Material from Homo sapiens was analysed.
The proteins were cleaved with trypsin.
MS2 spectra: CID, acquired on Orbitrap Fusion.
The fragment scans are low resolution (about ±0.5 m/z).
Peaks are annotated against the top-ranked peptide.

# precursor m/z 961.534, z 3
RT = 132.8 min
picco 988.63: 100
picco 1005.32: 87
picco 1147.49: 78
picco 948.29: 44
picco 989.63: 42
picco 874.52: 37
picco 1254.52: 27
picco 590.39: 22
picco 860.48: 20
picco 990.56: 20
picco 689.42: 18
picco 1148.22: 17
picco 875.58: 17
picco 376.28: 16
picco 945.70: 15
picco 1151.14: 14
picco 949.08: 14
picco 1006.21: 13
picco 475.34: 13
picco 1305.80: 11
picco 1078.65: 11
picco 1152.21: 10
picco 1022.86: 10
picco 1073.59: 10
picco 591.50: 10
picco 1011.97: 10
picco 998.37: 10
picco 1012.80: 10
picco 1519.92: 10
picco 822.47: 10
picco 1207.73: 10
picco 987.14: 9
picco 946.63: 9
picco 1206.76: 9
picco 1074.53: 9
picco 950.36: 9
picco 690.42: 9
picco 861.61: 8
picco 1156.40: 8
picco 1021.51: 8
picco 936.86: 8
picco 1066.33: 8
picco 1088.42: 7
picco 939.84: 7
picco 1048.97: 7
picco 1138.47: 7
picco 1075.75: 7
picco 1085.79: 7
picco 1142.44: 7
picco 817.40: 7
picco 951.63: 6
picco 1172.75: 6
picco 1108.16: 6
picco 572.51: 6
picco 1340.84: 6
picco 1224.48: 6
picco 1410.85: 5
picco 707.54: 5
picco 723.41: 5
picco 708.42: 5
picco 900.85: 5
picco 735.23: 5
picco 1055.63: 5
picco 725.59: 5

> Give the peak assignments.
376.28,y1+ +K(tmt)
475.34,y2+ +V
590.39,y3+ +D
689.42,y4+ +V
817.40,y5+ +Q
874.52,y6+ +G
945.70,y7+ +A
1073.59,y8+ +Q
1172.75,y9+ +V
948.29,y16++
1011.97,y17++ +Q
860.48,b6+
988.63,b7+ +Q
1085.79,b8+ +P
1340.84,b11+ +PSA
1005.32,b17++
1147.49,b20++ +GQV
1254.52,b22++ +DV
572.51,y3-H2O+
1055.63,y8-H2O+
591.50,y3+ 13C
690.42,y4+ 13C
861.61,b6+ 13C
875.58,y6+ 13C
946.63,y7+ 13C
989.63,b7+ 13C
1074.53,y8+ 13C

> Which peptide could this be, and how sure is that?
* (tmt)-TTDISIQPPSAQLEVQAGQVDVK(tmt) (confident)